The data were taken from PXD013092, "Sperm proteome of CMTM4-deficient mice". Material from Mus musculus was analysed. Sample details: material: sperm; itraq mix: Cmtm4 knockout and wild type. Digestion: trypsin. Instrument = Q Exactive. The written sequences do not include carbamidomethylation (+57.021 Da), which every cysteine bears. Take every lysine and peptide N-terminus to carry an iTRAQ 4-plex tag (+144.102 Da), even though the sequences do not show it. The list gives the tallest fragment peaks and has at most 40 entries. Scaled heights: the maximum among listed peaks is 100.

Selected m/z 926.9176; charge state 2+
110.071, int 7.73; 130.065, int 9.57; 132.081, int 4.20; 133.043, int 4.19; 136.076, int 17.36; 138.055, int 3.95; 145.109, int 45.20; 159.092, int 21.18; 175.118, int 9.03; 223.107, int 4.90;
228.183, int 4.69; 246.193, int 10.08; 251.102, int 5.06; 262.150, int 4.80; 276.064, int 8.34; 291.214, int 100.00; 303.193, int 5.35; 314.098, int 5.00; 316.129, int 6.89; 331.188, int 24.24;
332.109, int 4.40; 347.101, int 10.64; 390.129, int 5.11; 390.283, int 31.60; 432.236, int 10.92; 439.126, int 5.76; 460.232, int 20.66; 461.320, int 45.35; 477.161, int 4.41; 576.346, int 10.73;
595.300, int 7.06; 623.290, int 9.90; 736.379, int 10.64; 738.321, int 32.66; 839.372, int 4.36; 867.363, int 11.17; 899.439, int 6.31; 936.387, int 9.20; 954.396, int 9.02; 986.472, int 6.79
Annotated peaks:
  291.214 y1
  461.320 y3
  145.109 intact tag
  738.321 b4
  390.283 y2
  331.188 b1
  159.092 imm W
  460.232 b2
  136.076 imm Y
  867.363 b5
  432.236 a2
  576.346 y4
  736.379 y5
  347.101 int(CDA)
  623.290 b3
  936.387 b6-H2O
  954.396 b6
  276.064 int(CD)
  595.300 a3
  986.472 y7
  899.439 y6
  439.126 int(YCD)
  303.193 a1
  251.102 int(SY)
  314.098 int(DES-H2O)
  223.107 int(SY-CO)
  332.109 int(DES)
  839.372 a5
  133.043 imm C(cam)
Plausible peptides:
1) WEYDESYCDAVK [99%]
Modified residues: only the fixed ones | Intensity explained: 87% | Backbone bonds with an ion: 11 of 11 | Protein match: Glycosaminoglycan xylosylkinase (Fam20b, Q8VCS3) | Position in protein: 250-261 | Protein's organism: Mus musculus | Neutral mass: 1851.821 Da